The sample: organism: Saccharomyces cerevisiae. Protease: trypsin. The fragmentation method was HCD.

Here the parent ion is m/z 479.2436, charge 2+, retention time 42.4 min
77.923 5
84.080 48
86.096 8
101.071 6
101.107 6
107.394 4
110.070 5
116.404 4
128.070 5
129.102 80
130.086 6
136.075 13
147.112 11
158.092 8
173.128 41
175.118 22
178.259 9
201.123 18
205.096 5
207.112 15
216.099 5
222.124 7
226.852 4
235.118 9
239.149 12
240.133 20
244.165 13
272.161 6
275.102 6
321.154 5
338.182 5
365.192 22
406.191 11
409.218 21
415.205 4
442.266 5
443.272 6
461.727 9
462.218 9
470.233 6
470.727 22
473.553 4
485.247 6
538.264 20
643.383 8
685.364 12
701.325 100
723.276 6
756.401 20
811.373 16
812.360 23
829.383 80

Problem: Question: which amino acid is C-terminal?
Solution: Arginine (R).

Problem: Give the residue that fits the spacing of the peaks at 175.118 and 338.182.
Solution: The observed gap, 163.064, agrees with the residue mass of tyrosine (Y), 163.063.

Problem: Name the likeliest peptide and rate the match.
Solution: KQYEAYR
Assignment confidence: confident
Other candidates: none close

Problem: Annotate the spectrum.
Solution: immonium K-NH3 at 84.080, immonium Q at 101.071, a1 at 101.107, immonium Y at 136.075, y1-NH3 at 158.092, y1 at 175.118, b2-H2O at 239.149, b2-NH3 at 240.133, y2-NH3 at 321.154, y2 at 338.182, y6-H2O²⁺ at 406.191, y3 at 409.218, p-H2O²⁺ at 470.233, p-NH3²⁺ at 470.727, y4 at 538.264, y5 at 701.325, y6-H2O at 811.373, y6-NH3 at 812.360, y6 at 829.383

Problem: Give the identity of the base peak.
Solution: m/z 701.325 is due to y5, that is, the last 5 residues (YEAYR), charge 1+.

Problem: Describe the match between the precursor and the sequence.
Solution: Taking 479.2431 as the calculated m/z, the error equals +1.1 ppm.

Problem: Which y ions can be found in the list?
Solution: y1, y2, y3, y4, y5 and y6.